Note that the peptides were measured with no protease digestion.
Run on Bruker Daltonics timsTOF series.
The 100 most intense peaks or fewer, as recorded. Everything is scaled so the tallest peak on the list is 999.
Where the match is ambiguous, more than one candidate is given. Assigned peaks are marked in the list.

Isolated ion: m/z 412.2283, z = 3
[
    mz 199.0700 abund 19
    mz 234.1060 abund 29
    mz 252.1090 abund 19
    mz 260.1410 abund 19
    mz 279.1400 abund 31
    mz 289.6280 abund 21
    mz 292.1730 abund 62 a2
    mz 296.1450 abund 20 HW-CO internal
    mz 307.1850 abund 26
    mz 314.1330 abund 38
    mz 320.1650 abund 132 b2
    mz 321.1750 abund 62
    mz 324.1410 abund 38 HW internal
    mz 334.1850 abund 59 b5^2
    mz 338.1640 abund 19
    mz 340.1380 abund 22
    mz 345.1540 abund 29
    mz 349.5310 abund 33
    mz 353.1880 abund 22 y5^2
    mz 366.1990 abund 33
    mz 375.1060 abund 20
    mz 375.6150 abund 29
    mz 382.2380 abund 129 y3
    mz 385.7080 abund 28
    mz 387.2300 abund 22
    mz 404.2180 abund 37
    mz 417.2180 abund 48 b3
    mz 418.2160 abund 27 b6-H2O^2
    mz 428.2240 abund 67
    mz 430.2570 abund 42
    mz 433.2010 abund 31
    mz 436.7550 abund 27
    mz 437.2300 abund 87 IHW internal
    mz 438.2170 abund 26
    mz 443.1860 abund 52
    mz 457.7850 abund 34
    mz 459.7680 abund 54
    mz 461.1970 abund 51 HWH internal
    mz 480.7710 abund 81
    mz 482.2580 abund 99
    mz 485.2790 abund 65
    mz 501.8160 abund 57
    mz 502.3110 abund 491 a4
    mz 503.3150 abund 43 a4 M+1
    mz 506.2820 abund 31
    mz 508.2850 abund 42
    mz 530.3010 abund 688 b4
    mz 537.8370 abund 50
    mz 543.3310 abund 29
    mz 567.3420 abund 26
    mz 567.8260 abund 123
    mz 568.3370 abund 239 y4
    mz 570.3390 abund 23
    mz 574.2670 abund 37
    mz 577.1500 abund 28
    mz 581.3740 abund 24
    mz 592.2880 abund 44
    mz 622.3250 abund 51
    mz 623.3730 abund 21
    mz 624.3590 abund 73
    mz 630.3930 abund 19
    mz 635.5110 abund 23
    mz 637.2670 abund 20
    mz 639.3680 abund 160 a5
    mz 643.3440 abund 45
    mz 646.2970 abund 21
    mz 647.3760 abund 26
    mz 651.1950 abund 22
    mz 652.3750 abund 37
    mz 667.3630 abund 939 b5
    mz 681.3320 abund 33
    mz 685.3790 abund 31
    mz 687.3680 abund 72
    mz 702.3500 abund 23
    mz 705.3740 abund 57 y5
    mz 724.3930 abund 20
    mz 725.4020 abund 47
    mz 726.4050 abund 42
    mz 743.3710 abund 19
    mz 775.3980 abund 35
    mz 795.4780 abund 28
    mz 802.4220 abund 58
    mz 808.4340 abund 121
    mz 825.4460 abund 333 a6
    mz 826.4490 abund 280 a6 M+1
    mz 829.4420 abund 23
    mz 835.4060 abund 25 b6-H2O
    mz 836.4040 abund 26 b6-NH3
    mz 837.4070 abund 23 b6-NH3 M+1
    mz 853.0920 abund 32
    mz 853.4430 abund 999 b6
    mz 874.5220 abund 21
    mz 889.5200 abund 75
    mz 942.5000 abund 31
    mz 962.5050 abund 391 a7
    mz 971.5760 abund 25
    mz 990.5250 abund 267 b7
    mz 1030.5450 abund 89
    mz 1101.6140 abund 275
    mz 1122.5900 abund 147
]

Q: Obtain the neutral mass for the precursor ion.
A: It comes to 1233.663 Da, via (m/z − 1.00728) × 3.

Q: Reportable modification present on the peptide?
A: No, there is none to report.

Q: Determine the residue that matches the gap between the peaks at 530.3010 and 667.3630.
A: The match is histidine (H): gap 137.0620, residue mass 137.0589.

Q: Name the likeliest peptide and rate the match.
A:
1. RYPIHWHLL, probability 0.99

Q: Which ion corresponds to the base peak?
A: The peak at m/z 853.4430 is the ion b6, which here means the first 6 residues (RYPIHW), charge 1+.

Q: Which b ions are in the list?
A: b2, b3, b4, b5, b6 and b7.